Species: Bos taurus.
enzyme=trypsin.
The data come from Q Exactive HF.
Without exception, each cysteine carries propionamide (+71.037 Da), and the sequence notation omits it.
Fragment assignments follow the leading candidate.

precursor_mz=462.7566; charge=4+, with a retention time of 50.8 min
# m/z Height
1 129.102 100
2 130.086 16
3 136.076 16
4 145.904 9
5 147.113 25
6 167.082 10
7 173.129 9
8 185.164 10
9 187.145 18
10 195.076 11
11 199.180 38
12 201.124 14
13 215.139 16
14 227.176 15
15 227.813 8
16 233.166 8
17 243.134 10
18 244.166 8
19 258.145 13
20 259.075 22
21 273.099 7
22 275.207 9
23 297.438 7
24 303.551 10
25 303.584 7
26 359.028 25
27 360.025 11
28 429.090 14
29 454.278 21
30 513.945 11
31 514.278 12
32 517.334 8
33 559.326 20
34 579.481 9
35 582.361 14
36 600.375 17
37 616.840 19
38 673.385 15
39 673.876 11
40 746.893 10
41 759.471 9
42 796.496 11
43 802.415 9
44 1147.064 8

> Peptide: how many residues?
Number of residues: 15.

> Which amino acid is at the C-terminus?
K = lysine.

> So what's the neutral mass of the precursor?
1846.997 Da; that is (m/z − 1.00728) times 4.

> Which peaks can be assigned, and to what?
y1-H2O: 129.102
y1-NH3: 130.086
y1: 147.113
a2: 199.180
b2: 227.176
y2-H2O: 258.145
y4: 517.334
y9 2+: 559.326
y10 2+: 616.840
y11 2+: 673.385
y12 2+: 746.893
y6: 759.471
y13-H2O 2+: 802.415

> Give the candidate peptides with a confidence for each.
LLEM(+15.99)LDTEKELLKEK
Reliability: 0.99

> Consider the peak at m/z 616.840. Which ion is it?
The signal at m/z 616.840 corresponds to y10 2+, namely the last 10 residues (DTEKELLKEK), charge 2+.

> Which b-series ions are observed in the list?
b2.